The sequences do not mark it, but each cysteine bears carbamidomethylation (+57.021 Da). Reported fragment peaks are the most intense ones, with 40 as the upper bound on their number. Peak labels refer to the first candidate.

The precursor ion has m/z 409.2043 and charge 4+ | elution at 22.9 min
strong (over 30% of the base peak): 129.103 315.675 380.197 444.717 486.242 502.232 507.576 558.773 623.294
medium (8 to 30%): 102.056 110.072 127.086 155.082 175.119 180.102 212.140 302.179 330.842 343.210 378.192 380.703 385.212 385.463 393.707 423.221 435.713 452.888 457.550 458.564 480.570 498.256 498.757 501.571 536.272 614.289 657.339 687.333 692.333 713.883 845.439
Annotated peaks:
- 175.119: y1
- 315.675: y5++
- 380.197: y6++
- 444.717: y7++
- 502.232: y8++
- 558.773: y9++
- 623.294: y10++
- 458.564: y11+++
- 507.576: y12+++
- 435.713: y7-H2O++
- 614.289: y10-H2O++
- 102.056: imm(E)
Peptide call: IM(ox)KELDEEGNQRR
Probability correct: 99%
Alternatives: none found
Modified residues: oxidation on M2 | Chemical formula: C65H112N22O25S | Precursor mass error: -0.5 ppm | Protein match: Rho-associated protein kinase 1 (ROCK1, Q13464) | Residues the ladder does not order: G9-R12

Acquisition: This one is from Homo sapiens. The protein sample was treated with trypsin for digestion. The experiment used HCD for fragmentation.